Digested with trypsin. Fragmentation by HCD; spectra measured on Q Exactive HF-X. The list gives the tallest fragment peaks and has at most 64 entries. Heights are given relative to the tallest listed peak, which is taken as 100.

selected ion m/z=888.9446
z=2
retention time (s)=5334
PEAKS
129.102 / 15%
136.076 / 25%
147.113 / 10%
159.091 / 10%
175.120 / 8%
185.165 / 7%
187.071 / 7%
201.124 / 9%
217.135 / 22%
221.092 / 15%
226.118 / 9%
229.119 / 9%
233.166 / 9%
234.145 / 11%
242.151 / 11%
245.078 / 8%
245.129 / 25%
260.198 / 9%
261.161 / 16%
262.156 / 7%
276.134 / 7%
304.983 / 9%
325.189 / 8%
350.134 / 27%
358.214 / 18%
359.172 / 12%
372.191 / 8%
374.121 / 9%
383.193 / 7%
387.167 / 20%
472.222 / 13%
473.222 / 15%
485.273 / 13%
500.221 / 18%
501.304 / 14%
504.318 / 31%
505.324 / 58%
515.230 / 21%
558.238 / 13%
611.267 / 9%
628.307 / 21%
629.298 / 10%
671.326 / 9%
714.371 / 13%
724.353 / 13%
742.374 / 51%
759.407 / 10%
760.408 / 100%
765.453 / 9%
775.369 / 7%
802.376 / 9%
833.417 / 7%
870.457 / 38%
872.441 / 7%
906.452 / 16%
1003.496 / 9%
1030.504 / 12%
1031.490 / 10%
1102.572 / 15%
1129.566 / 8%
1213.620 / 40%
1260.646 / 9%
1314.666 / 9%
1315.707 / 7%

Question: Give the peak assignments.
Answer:
147.11: y1
234.15: y2
742.37: y6
1003.50: y8
1213.62: y10
1314.67: y11
714.37: y12(2+)
221.09: b2
350.13: b3
129.10: y1-18
325.19: int PLN
359.17: int NFP
136.08: immonium Y

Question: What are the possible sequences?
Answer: YGELTPLNFPTYFSK (secure, 99%)

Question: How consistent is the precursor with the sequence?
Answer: Computed m/z 888.9458, giving -1.3 ppm error.

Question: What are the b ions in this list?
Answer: b2 and b3.

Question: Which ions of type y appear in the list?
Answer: y1, y2, y6, y8, y10, y11 and y12.

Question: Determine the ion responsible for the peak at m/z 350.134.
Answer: The peak at m/z 350.134 comes from b3, that is, the first 3 residues (YGE), charge 1+.